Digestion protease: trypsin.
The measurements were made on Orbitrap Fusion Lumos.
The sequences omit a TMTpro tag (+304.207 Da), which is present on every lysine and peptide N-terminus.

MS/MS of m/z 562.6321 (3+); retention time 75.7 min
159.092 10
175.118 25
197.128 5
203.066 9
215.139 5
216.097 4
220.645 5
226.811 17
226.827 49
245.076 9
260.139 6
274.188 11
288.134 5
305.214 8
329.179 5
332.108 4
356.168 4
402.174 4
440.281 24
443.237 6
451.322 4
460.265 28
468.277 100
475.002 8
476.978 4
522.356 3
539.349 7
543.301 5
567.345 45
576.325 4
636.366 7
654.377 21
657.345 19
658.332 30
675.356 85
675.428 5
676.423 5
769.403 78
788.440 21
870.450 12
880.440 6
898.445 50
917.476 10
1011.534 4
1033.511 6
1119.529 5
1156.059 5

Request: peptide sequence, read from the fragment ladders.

The neutral mass of the precursor (m/z 562.6321, 3+) is 1684.874 Da.

Reading from the C-terminal end, the y series starts at water plus a proton (19.018):
y1 175.118: +156.100 = R
y2 274.188: +99.070 = V
y3 460.265: +186.077 = W
y5 675.356: +215.091 = a gap that may be N + T, or Q + S (this step gives no order)
y6 788.440: +113.084 = L/I
y7 917.476: +129.036 = E
From: last y ion; to: whole peptide (MH+); difference: 768.41 = an unassigned stretch

b ladder (N-terminus first), start = proton (1.007):
b1 468.277: +467.270 = Y with the terminal +304.21
b2 567.345: +99.068 = V
b3 654.377: +87.032 = S
b4 769.403: +115.026 = D
b5 898.445: +129.042 = E
b6 1011.534: +113.089 = L/I

Combined: YVSDEL[gap 215.091]WVR. These steps give only the mass of each gap. Each L may be isoleucine.

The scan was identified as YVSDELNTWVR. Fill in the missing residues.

NT accounts for the 215.091 gap (calc. 215.091).
Whole peptide: calculated 1684.875 Da, measured 1684.874.

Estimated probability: 99%
Fragment ions:
ion	m/z
b1	468.28
y5	675.36
b4	769.40
b5	898.45
b2	567.35
y5-NH3	658.33
y3	460.27
y1	175.12
a1	440.28
y6	788.44
b3	654.38
y5-H2O	657.35
a5	870.45
y2	274.19
immonium W	159.09
y7	917.48
internal SD	203.07
internal DE	245.08
intact tag	305.21
a2	539.35
b3-H2O	636.37
b5-H2O	880.44
y3-NH3	443.24
internal TW-CO	260.14
internal TW	288.13
y4-H2O	543.30
y5-H2O^2+	329.18
internal NT	216.10
internal NTW	402.17
b6	1011.53
internal SDE	332.11